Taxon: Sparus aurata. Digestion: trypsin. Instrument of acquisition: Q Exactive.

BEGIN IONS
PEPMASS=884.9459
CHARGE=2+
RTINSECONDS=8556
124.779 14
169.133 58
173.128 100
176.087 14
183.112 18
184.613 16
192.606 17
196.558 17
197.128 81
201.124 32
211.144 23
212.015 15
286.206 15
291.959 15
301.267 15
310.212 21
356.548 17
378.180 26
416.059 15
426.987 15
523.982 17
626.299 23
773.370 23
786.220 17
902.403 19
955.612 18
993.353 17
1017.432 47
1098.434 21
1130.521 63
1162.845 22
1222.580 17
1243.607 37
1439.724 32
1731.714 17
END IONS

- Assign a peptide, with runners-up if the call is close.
  SLEPVILDEFTFC(+57.02)AK
Chance of being right: 99%
Close rivals: none found

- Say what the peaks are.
  int PV-CO 169.133
a2+ 173.128
b2-H2O+ 183.112
int PV 197.128
b2+ 201.124
int PVI 310.212
y3+ 378.180
y5+ 626.299
y6+ 773.370
y7+ 902.403
y8+ 1017.432
y9+ 1130.521
y10+ 1243.607
y12+ 1439.724

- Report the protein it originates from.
  Cytochrome P450, family 2, subfamily P, polypeptide 6 (LOC115591593, A0A671V956), residues 179 to 193.

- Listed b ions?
  b2.

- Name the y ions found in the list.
  y3, y5, y6, y7, y8, y9, y10 and y12.

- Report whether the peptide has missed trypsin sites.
  There are none.